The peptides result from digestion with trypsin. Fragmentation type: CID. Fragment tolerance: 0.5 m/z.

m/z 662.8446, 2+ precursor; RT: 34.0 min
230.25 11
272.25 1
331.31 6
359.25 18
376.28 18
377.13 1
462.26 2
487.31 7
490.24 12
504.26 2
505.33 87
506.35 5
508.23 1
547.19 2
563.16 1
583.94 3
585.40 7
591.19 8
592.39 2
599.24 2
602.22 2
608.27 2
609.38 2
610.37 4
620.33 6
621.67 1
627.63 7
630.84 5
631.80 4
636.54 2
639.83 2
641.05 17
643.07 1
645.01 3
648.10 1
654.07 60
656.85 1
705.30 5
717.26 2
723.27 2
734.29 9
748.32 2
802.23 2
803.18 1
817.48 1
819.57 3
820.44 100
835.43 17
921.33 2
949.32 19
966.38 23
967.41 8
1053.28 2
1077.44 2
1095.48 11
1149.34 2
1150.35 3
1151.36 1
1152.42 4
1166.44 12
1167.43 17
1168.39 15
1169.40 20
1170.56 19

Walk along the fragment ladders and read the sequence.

Taking the precursor at m/z 662.8446 with its charge of 2+, we get a neutral mass of 1323.675 Da.

Start at 19.018 (water plus a proton) and follow the y series from the C-terminus:
y1 376.28: +357.26 = K(+229.16)
y2 505.33: +129.05 = E
y3 620.33: +115.00 = D
y4 734.29: +113.96 = N
y5 835.43: +101.14 = T
y6 966.38: +130.95 = M
How far from the last y ion to MH+? 358.30 = E with the terminal +229.16

b-ion series, N-terminus onward, starting at 1.007 (a proton):
b1 359.25: +358.24 = E with the terminal +229.16
b2 490.24: +130.99 = M
b3 591.19: +100.95 = T
b4 705.30: +114.11 = N
b5 820.44: +115.14 = D
b6 949.32: +128.88 = E
Delta (MH+ - H2O - last b): 357.35 = K(+229.16)

Match = [TMT6plex]-EMTNDEK[TMT6plex], mass (calc.) = 1323.675 Da.

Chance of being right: 99%
Assignments: 376.28 [y1] | 505.33 [y2] | 620.33 [y3] | 734.29 [y4] | 835.43 [y5] | 966.38 [y6] | 359.25 [b1] | 490.24 [b2] | 591.19 [b3] | 705.30 [b4] | 820.44 [b5] | 949.32 [b6] | 487.31 [y2-H2O] | 331.31 [a1] | 462.26 [a2] | 654.07 [precursor-H2O++] | 377.13 [y1 isotope] | 506.35 [y2 isotope] | 592.39 [b3 isotope] | 967.41 [y6 isotope]